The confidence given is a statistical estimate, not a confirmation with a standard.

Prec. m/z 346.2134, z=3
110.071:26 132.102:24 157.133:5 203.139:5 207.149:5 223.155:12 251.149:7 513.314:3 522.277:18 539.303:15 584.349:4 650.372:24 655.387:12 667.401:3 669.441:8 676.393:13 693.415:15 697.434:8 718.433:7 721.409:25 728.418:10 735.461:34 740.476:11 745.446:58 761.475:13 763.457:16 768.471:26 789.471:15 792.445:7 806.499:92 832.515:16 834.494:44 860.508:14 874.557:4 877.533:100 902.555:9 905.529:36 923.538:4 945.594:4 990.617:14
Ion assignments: [(132.102, "y1 +I"), (203.139, "y2 +A"), (251.149, "b2 +HI"), (522.277, "b4 +RD"), (650.372, "b5 +K"), (763.457, "b6 +L"), (834.494, "b7 +A"), (905.529, "b8 +A"), (768.471, "y7-18"), (745.446, "b6-18"), (223.155, "a2"), (735.461, "a6"), (806.499, "a7"), (877.533, "a8"), (513.314, "int. IRDK"), (110.071, "immonium H")]
Interpretation: HIRDKLAAI
Posterior probability: 99%
Elemental formula: C46H81N15O12
Monoisotopic mass: 1035.6189 Da
Precursor error: -0.5 ppm
Cleavages seen: 6 of 8
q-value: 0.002
Species: Homo sapiens
Observed mass: 1035.618 Da

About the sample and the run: Sample organism: Homo sapiens. The experiment did not involve protease digestion of the sample. The experiment used Orbitrap Fusion Lumos as its mass spectrometer.